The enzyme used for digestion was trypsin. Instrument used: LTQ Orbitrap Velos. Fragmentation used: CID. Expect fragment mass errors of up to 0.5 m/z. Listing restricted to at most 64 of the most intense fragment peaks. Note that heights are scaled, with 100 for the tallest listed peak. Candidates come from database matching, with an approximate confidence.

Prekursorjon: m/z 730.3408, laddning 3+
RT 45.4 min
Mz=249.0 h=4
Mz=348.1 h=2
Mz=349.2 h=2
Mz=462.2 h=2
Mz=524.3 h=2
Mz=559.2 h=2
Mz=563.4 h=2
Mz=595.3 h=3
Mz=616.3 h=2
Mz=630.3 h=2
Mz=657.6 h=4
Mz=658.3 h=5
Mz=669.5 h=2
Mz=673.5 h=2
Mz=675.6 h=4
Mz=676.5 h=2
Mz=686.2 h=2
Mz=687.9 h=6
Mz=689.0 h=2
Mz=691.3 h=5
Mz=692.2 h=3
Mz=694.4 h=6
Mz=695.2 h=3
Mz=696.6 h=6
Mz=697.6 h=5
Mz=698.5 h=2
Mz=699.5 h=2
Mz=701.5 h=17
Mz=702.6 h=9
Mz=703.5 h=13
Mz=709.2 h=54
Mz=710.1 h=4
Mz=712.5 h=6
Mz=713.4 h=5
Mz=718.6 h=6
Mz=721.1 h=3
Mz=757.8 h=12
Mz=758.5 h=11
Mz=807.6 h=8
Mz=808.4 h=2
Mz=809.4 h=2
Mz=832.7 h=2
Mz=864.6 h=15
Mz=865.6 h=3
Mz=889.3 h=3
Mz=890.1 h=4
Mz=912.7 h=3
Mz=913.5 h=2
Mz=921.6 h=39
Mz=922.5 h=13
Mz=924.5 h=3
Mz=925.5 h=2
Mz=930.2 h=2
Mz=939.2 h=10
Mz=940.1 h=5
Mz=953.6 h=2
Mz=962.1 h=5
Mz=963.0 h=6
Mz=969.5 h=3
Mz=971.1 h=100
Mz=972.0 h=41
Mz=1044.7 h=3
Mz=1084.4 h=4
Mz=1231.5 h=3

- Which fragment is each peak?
  y17^2 = 971.1, y16^2 = 921.6, y12^2 = 701.5, y15^2 = 864.6, y13^2 = 757.8, y14^2 = 807.6, y6 = 694.4, b2 = 249.0, y18^2 = 1044.7, y6 13C = 695.2, y8 = 924.5, y5 = 595.3, b3 = 348.1, y8 13C = 925.5, b4 = 462.2, y4 = 524.3

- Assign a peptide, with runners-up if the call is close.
  TM[Oxidation]VNNVLSM[Oxidation]DKDDVATFEK
P(correct): 99%